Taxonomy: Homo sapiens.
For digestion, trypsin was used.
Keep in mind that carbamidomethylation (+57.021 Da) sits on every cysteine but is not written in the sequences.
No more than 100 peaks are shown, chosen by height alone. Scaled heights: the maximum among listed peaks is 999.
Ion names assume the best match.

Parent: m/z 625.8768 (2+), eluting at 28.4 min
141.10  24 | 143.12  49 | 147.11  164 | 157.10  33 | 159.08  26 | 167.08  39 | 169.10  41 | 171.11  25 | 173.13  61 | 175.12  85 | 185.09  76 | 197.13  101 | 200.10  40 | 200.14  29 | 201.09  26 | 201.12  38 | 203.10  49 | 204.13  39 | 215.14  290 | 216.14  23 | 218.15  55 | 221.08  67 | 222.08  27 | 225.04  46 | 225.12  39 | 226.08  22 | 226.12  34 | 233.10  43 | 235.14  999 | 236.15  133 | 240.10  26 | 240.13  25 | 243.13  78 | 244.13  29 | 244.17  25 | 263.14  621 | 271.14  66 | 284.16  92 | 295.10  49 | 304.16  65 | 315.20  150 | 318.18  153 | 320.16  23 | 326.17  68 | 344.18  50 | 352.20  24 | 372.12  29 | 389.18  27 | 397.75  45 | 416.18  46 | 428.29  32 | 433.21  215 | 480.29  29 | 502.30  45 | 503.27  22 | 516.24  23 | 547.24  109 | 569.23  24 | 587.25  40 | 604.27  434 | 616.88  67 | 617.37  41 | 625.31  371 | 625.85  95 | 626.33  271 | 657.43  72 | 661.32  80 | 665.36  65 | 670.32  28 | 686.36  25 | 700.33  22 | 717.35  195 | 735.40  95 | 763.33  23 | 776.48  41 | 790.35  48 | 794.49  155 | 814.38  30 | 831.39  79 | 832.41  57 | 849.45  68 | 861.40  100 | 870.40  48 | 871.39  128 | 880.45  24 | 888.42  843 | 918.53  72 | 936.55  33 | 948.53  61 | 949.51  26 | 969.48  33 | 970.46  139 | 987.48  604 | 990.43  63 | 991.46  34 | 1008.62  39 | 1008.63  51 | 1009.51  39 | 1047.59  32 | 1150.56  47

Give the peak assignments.
147.11 y1; 200.14 y2-H2O; 201.12 y2-NH3; 215.14 a2; 216.14 a2 iso1; 218.15 y2; 225.12 b2-H2O; 243.13 b2; 315.20 y3; 326.17 b3-H2O; 344.18 b3; 397.75 y7²⁺; 428.29 y4; 617.37 p-NH3²⁺; 657.43 y6; 776.48 y7-H2O; 794.49 y7; 918.53 b8-H2O; 936.55 b8; 1008.62 y9

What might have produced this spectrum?
EITIHTKLPAK
Probability correct: 0.99

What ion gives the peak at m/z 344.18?
At m/z 344.18: b3, corresponding to the first 3 residues (EIT), charge 1+.

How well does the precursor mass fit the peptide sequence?
We calculate m/z 625.8770, so the error is -0.3 ppm.

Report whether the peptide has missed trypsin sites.
1 left uncut: after K7.